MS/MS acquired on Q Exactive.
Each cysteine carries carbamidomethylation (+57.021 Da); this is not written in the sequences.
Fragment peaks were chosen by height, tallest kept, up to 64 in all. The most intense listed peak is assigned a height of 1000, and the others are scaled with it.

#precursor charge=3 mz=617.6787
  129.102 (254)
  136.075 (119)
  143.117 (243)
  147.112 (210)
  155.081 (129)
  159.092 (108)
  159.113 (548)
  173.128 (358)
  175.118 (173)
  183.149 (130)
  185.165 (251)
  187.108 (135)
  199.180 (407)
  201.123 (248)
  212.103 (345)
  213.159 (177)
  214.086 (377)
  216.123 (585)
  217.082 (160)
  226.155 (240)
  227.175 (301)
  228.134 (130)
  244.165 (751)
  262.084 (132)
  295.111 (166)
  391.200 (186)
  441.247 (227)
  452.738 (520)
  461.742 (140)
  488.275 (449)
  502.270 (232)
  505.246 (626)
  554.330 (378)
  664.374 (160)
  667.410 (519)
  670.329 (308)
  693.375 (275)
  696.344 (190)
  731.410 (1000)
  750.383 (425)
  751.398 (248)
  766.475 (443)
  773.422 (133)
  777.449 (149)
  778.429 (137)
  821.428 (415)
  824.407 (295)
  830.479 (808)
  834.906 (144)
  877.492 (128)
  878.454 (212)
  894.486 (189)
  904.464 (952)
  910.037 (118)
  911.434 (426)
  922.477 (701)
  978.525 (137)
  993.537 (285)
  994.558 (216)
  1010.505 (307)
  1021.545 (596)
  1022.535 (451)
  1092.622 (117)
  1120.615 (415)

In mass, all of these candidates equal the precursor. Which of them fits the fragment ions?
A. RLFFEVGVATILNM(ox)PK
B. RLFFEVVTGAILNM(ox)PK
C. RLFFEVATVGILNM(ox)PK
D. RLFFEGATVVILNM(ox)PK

The answer is RLFFEGATVVILNM(ox)PK, option D.

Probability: 0.99
Fragment ions:
| m/z | ion |
|---|---|
| 129.102 | y1-H2O |
| 147.112 | y1 |
| 173.128 | int. TV-CO |
| 185.165 | int. VI-CO |
| 199.180 | int. IL-CO |
| 201.123 | int. TV |
| 213.159 | int. VI |
| 226.155 | y2-H2O |
| 227.175 | int. IL |
| 228.134 | int. LN |
| 244.165 | y2 |
| 262.084 | int. NM(ox) |
| 391.200 | y3 |
| 441.247 | y4-CH4SO |
| 452.738 | b8-H2O^2 |
| 461.742 | b8^2 |
| 502.270 | b9-H2O^2 |
| 505.246 | y4 |
| 554.330 | y5-CH4SO |
| 667.410 | y6-CH4SO |
| 693.375 | b5 |
| 731.410 | y6 |
| 766.475 | y7-CH4SO |
| 821.428 | b7 |
| 830.479 | y7 |
| 894.486 | a8 |
| 904.464 | b8-H2O |
| 922.477 | b8 |
| 993.537 | a9 |
| 1021.545 | b9 |
| 1022.535 | b9 isotope |
| 1092.622 | a10 |
| 1120.615 | b10 |